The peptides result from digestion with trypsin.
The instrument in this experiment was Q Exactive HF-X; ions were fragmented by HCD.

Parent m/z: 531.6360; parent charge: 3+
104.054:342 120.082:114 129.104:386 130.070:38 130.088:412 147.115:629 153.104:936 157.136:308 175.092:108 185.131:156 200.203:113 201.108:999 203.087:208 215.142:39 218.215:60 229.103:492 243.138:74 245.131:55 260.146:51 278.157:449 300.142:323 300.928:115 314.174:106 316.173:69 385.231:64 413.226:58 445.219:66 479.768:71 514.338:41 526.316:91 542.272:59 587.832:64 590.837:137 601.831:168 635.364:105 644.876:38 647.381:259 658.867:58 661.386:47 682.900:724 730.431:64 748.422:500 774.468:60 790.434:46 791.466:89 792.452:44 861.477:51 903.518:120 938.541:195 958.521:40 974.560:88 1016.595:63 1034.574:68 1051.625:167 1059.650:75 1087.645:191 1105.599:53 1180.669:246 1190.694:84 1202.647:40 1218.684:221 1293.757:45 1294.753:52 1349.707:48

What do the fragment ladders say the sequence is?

In neutral form, the 3+ precursor at m/z 531.6360 has a mass of 1591.886 Da.

y series from the C-terminal end, starting value H2O + H+ (19.018):
y1 147.115: +128.097 = K
y2 278.157: +131.042 = M
y(n) 635.364: +357.207 = a gap, left open
y(n) 791.466: +156.102 = R
y(n) 938.541: +147.075 = F
y(n) 1051.625: +113.084 = L/I
y(n) 1180.669: +129.044 = E
y(n) 1293.757: +113.088 = L/I
The gap from the last y ion to the whole peptide (MH+) is 299.14, which corresponds to a gap, left open

b ions, from the N-terminus, starting at a proton (1.007):
b2 229.103: +228.096 = possibly D + L/I, or E + V, or M + P, or N + N (order not shown)
b3 300.142: +71.039 = A
b4 413.226: +113.084 = L/I
b5 542.272: +129.046 = E
b(n) 958.521: +416.249 = a gap, left open
b(n) 1202.647: +244.126 = possibly F + P, or L/I + M (order not shown)
From the last b ion up to MH+ less water: 372.24 = a gap, left open

Joining the ladders at b 1202.647 and y 278.157: 113.10 = L/I

Together the steps give <228.096>ALELFR<244.126>LMK, with each open stretch written as its mass. Any L could be I.

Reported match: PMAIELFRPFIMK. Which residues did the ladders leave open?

228.096 = PM (calculated 228.093)
244.126 = PF (calculated 244.121)
The whole peptide comes to 1591.862 Da, against 1591.886 measured.

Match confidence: 0.99
Labelled peaks: 201.11 -> a_2, 682.90 -> y_11 2+, 147.12 -> y_1, 748.42 -> y_12 2+, 229.10 -> b_2, 278.16 -> y_2, 130.09 -> y_1-NH3, 129.10 -> y_1-H2O, 104.05 -> M immonium, 300.14 -> b_3, 157.14 -> AI-CO internal, 647.38 -> y_10 2+, 1180.67 -> y_9, 203.09 -> MA internal, 938.54 -> y_7, 601.83 -> b_10 2+, 1051.63 -> y_8, 185.13 -> AI internal, 590.84 -> y_9 2+, 120.08 -> F immonium, 175.09 -> MA-CO internal, 314.17 -> AIE internal, 635.36 -> y_5, 526.32 -> y_8 2+, 791.47 -> y_6, 243.14 -> IE internal, 479.77 -> b_8 2+, 316.17 -> MAI internal, 445.22 -> MAIE internal, 385.23 -> a_4, 542.27 -> b_5, 413.23 -> b_4, 245.13 -> PF internal, 1294.75 -> y_10 13C, 260.15 -> y_2-H2O, 1293.76 -> y_10, 958.52 -> b_8, 1202.65 -> b_10, 215.14 -> IE-CO internal